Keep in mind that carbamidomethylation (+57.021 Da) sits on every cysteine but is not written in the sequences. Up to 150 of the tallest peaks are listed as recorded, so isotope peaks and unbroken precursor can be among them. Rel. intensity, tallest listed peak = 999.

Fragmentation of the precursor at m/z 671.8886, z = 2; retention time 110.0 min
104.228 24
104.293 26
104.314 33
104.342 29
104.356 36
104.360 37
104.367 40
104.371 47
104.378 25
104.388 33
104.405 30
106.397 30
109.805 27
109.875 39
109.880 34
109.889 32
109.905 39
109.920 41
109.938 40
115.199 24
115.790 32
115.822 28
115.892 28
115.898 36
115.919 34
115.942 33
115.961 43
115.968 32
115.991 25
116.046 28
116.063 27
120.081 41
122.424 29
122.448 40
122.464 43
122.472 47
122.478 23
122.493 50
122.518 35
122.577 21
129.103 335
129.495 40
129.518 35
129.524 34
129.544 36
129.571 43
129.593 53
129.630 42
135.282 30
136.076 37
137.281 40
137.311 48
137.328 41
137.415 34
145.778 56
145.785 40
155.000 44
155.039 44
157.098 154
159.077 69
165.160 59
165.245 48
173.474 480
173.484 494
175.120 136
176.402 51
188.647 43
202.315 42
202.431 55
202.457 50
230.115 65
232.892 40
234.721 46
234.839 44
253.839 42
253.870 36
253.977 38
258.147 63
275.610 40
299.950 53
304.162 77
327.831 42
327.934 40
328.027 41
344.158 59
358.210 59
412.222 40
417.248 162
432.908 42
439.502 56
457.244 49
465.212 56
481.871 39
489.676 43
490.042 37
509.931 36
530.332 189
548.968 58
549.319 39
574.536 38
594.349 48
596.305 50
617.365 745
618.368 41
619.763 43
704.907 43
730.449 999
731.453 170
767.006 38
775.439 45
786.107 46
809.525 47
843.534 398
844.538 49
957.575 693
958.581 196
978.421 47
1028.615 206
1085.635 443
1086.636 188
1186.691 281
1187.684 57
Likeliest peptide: GVTGANLLSLLER
Confidence: confident, 99%
PTMs: none | Precursor error: +0.8 ppm | Backbone bonds with an ion: 11 of 12 | Protein: Small ribosomal subunit protein uS4 (rpsD, Q72CF5) | Stretches of unproven order: G1-V2
Ions assigned: 730.449 y6 | 617.365 y5 | 957.575 y8 | 1085.635 y10 | 843.534 y7 | 129.103 a2 | 1186.691 y11 | 1028.615 y9 | 958.581 y8 13C | 530.332 y4 | 1086.636 y10 13C | 731.453 y6 13C | 417.248 y3 | 157.098 b2 | 175.120 y1 | 304.162 y2 | 159.077 int TG | 230.115 int TGA | 258.147 b3 | 344.158 int TGAN | 1187.684 y11 13C | 596.305 b7-NH3 | 844.538 y7 13C | 618.368 y5 13C

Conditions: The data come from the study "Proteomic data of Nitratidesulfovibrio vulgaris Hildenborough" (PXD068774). The biological source of the sample is Nitratidesulfovibrio vulgaris str. Hildenborough. Conditions of this sample: strain: Hildenborough DSM 644; material: whole cell pellet; treatment: no sulfamethoxazole; dose: 0 µM; medium: hydrogen, acetate, sulfate; time: day 31, late stationary phase; extract: tryptic digest of crude extract. Enzyme: trypsin. The instrument in this experiment was Orbitrap Fusion; ions were fragmented by HCD.